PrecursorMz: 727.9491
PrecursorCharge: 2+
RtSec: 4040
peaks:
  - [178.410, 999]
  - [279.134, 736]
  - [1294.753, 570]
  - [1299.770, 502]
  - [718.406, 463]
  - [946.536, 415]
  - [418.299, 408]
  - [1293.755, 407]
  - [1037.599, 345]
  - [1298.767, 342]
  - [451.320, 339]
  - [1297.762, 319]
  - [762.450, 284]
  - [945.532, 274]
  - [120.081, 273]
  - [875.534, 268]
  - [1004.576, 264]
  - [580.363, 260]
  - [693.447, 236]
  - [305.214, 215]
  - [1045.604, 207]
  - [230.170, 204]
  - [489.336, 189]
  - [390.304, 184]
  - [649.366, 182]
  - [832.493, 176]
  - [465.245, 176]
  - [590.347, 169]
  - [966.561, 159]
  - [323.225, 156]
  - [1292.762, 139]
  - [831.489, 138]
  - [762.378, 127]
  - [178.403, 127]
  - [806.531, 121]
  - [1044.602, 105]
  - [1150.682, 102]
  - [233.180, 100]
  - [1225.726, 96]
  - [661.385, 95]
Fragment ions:
451.320: y1
580.363: y2
693.447: y3
806.531: y4
966.561: y5
1037.599: y6
418.299: b1
489.336: b2
649.366: b3
762.450: b4
875.534: b5
1004.576: b6
390.304: a1
305.214: whole tag
Candidate sequences:
1. (+304.21)-IAC(+57.02)LLEK(+304.21) (99%)
Chemical formula: C53[13C]14H117N11[15N]4O17S
Error: +0.9 ppm
Explained intensity: 32%
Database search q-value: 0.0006
Measured neutral mass: 1453.884 Da
Order not shown by the fragments: none

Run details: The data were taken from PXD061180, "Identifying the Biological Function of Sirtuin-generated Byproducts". The analysed material came from Homo sapiens. Protease used: trypsin. Fragmentation was carried out by HCD, with Orbitrap Fusion Lumos as the instrument.